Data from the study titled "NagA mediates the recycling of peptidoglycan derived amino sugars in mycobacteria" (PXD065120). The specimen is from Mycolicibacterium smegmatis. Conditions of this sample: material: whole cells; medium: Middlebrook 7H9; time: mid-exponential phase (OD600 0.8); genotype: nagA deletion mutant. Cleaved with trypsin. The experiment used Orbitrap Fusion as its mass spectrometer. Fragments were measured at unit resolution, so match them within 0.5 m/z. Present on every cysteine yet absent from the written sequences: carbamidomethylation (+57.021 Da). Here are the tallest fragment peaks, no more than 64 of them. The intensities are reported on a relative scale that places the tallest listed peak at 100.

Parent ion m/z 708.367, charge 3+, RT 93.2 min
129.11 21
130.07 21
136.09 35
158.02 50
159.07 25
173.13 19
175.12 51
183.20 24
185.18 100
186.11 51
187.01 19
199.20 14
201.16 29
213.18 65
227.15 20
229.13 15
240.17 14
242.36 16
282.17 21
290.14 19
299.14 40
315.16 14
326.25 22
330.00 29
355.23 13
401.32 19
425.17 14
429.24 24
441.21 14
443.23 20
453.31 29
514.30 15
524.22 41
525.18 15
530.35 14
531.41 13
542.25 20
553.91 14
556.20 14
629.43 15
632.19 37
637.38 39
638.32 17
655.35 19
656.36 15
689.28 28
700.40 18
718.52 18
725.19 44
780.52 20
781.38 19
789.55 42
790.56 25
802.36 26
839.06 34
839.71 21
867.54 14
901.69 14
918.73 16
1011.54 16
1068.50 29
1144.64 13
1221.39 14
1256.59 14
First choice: VLLVDDVISTGGSTEIAYDR [firm]
Molecular formula: C92H151N23O34; Explained intensity: 35%; Taxon: Mycolicibacterium smegmatis; Precursor neutral mass: 2122.079 Da
Labelled peaks: {"a2": 185.18, "b2": 213.18, "y1": 175.12, "y4": 524.22, "y5": 637.38, "imm Y": 136.09, "y10": 1068.50, "y3": 453.31, "b3": 326.25, "y3++": 227.15, "y2": 290.14, "b6": 655.35, "y5 M+1": 638.32, "y9": 1011.54, "y4 M+1": 525.18, "b8": 867.54, "y12 or b13": 1256.59}